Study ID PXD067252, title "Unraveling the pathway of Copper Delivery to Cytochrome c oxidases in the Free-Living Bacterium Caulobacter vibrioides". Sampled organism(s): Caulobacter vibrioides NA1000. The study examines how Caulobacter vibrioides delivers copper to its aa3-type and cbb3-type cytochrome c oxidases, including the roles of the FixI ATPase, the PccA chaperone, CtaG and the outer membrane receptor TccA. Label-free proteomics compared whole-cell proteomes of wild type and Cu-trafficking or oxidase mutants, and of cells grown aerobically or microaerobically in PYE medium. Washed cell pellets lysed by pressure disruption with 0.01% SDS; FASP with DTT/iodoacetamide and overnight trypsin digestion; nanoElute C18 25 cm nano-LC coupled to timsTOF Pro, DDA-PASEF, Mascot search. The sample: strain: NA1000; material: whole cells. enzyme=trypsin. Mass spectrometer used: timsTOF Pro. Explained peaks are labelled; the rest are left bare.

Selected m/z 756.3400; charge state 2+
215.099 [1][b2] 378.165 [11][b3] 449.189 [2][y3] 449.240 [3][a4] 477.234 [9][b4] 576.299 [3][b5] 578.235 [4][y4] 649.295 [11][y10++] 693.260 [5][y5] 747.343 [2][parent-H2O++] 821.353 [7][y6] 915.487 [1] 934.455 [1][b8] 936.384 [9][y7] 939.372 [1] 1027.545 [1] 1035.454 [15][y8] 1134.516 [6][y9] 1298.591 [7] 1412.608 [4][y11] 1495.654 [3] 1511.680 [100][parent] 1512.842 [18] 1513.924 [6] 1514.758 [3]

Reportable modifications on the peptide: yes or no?
Yes, namely carbamidomethylation on C10.

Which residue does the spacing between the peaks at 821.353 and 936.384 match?
Gap: 115.031 | Match: aspartate (D) | Residue mass: 115.027

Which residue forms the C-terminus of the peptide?
Arginine (R).

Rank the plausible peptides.
VDYVVDKDEC(cam)NR - 0.99

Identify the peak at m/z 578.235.
The ion observed at m/z 578.235 is y4. It represents the last 4 residues (ECNR), charge 1+.

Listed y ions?
y3, y4, y5, y6, y7, y8, y9, y10 and y11.